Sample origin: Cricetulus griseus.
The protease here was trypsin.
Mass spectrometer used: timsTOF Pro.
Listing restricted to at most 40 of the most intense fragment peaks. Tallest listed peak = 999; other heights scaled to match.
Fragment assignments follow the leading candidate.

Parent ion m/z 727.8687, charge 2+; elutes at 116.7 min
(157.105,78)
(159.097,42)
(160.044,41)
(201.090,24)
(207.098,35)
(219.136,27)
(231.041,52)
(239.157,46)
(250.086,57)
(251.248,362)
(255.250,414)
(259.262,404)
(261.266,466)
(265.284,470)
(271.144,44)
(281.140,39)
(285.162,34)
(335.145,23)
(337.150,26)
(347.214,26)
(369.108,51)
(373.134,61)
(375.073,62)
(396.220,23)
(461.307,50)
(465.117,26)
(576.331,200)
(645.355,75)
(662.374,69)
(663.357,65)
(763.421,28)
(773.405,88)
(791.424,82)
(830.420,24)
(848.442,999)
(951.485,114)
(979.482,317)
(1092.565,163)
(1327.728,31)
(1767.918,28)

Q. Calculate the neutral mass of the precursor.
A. 1453.723 Da, obtained as 2 × (m/z − 1.00728).

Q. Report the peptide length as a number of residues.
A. Its length is 11 residues.

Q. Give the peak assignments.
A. 250.09: y2+ +C(cam)A, 461.31: b2+ +(tmtpro)-GV, 576.33: b3+ +D, 663.36: b4+ +S, 791.42: b5+ +Q, 848.44: b6+ +G, 979.48: b7+ +M, 1092.57: b8+ +L, 645.36: b4-H2O+, 773.41: b5-H2O+, 830.42: b6-H2O+, 763.42: a5+, 951.49: a7+

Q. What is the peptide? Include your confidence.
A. (tmtpro)-GVDSQGMLLC(cam)A 99%

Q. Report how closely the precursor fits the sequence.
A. With a calculated m/z of 727.8688, the error comes to -0.1 ppm.

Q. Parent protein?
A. Tyrosine--tRNA ligase (Yars1, A0A8C2LU27), residues 469 to 479; number of other genes with the same peptide: 1.

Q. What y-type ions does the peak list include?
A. y2.